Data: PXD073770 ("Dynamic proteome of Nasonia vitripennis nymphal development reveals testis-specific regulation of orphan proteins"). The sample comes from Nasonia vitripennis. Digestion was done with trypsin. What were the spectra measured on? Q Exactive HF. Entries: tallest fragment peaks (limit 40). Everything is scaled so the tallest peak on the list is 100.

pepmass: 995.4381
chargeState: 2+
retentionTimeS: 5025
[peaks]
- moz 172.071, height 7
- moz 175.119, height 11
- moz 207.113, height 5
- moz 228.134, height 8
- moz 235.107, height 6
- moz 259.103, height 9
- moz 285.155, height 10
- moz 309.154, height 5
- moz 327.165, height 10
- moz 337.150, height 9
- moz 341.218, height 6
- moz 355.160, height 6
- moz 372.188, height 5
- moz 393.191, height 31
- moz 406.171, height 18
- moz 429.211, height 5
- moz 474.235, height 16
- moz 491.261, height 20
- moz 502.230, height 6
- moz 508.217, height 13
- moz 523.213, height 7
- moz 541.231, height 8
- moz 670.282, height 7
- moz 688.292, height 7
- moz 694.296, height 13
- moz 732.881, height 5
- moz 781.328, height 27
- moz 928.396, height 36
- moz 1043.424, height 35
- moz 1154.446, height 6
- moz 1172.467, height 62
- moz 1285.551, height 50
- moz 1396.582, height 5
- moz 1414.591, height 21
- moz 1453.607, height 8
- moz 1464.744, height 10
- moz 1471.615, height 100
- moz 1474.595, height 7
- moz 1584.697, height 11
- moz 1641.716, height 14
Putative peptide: FSNGLGEIEDFSWDSMR
Probability correct: 99%
Modifications: none
Formula: C87H124N22O30S
Theoretical neutral mass: 1988.8574 Da
Precursor neutral mass: 1988.862 Da
Stretches of unproven order: F1-S2, S15-M16
Peak labels: {"y12": 1471.615, "y9": 1172.467, "y10": 1285.551, "y7": 928.396, "y8": 1043.424, "y3": 393.191, "y6": 781.328, "y11": 1414.591, "b4": 406.171, "y14": 1641.716, "y4": 508.217, "y5": 694.296, "y13": 1584.697, "y1": 175.119, "internal NGL": 285.155, "internal SNG": 259.103, "y12-H2O": 1453.607, "internal GLG": 228.134, "b7-NH3": 688.292, "internal NG": 172.071, "b5-NH3": 502.230, "y9-H2O": 1154.446, "b2": 235.107, "y11-H2O": 1396.582, "internal SNGL": 372.188, "a2": 207.113}